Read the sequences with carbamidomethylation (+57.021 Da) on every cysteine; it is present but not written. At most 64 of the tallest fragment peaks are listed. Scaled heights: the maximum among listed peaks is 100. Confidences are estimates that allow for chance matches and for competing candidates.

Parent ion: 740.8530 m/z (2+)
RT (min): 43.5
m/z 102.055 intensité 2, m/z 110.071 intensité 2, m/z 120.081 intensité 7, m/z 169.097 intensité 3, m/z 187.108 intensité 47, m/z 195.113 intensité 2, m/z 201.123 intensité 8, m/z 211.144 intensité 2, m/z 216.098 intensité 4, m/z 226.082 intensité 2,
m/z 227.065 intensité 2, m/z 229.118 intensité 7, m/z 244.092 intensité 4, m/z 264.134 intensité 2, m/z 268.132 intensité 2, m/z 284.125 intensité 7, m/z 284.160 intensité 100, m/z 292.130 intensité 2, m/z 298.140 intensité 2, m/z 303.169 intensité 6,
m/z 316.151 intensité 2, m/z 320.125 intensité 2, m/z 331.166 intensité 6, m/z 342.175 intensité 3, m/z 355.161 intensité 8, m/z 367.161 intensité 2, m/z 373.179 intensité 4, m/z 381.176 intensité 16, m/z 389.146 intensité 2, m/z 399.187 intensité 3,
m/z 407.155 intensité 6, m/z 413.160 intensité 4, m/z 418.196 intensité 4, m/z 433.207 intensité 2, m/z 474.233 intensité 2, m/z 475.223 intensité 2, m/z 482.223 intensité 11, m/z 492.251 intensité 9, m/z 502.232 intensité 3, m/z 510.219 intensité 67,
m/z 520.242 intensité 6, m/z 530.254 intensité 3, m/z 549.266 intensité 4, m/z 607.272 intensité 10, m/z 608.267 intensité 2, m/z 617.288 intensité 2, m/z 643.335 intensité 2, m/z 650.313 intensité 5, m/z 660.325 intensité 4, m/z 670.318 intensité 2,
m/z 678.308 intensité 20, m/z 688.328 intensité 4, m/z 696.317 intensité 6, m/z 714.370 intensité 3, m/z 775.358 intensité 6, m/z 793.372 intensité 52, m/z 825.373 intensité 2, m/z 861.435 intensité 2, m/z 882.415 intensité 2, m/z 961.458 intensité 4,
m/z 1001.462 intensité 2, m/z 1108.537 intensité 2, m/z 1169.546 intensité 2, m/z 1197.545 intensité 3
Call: DLSGFPAPPGEEPPA (confidence 99%)
PTMs: none
Molecular formula: C67H97N15O23
Calculated mass: 1479.6882 Da
Precursor mass error: +2.2 ppm
Intensity explained: 79%
Explained peaks: [(102.055, "imm(E)"), (120.081, "imm(F)"), (169.097, "y(2)-H2O"), (187.108, "y(2)"), (195.113, "int(PP)"), (201.123, "a(2)"), (229.118, "b(2)"), (284.125, "int(PGE)"), (284.160, "y(3)"), (292.130, "int(SGF)"), (298.140, "b(3)-H2O"), (316.151, "b(3)"), (355.161, "b(4)-H2O"), (373.179, "b(4)"), (381.176, "int(PPGE)"), (502.232, "b(5)-H2O"), (510.219, "int(PPGEE)"), (520.242, "b(5)"), (549.266, "int(PAPPGE)"), (607.272, "int(PPGEEP)"), (617.288, "b(6)"), (670.318, "b(7)-H2O"), (678.308, "y(7)-H2O"), (688.328, "b(7)"), (696.317, "y(7)"), (775.358, "y(8)-H2O"), (793.372, "y(8)"), (961.458, "y(10)"), (1108.537, "y(11)"), (1169.546, "a(12)"), (1197.545, "b(12)")]

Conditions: Experimental condition: run type: standard. Peptides were fragmented with HCD. Origin: chemical peptide synthesis.